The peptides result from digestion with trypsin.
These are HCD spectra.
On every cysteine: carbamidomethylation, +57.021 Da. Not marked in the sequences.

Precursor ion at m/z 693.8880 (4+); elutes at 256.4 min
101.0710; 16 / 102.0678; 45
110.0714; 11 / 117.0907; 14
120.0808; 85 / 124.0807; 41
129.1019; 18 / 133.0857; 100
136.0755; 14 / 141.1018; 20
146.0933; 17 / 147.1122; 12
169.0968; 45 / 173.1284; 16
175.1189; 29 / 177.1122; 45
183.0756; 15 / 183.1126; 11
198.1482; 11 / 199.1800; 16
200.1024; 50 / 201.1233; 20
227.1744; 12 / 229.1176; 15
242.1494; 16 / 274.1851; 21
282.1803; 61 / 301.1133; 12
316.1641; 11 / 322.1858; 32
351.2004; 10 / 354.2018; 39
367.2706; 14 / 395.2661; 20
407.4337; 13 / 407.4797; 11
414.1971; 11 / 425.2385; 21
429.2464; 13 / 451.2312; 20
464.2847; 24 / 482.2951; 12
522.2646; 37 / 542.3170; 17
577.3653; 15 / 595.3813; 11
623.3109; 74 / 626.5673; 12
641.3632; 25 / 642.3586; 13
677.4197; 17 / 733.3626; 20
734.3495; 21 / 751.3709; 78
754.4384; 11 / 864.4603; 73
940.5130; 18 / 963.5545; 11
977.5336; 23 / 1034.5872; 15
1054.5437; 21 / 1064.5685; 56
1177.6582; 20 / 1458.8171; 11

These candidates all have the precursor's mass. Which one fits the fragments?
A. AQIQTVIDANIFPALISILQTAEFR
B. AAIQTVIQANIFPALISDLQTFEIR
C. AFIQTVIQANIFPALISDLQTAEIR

Chosen: A (AQIQTVIDANIFPALISILQTAEFR). Matched b and y ion counts: 16 for A, 1 for B and 1 for C.

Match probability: 99%
Identified fragments:
mz,ion
120.0808,imm(F)
751.3709,y6
623.3109,y5
864.4603,y7
282.1803,internal PAL
1064.5685,y9
200.1024,b2
169.0968,internal PA
522.2646,y4
322.1858,y2
175.1189,y1
641.3632,b6
977.5336,y8
1054.5437,b10
734.3495,y6-NH3
395.2661,internal PALI
201.1233,internal TV
141.1018,internal PA-CO
451.2312,y3
1177.6582,y10
733.3626,y6-H2O
940.5130,b9
173.1284,internal TV-CO
199.1800,internal LI-CO
101.0710,imm(Q)
242.1494,internal QI
183.0756,b2-NH3
229.1176,internal ID
429.2464,internal IFPA
301.1133,internal DAN
227.1744,internal LI
482.2951,internal PALIS
183.1126,internal TV-H2O
754.4384,b7
316.1641,internal FPA
595.3813,internal PALISI
1458.8171,y13
414.1971,internal IDAN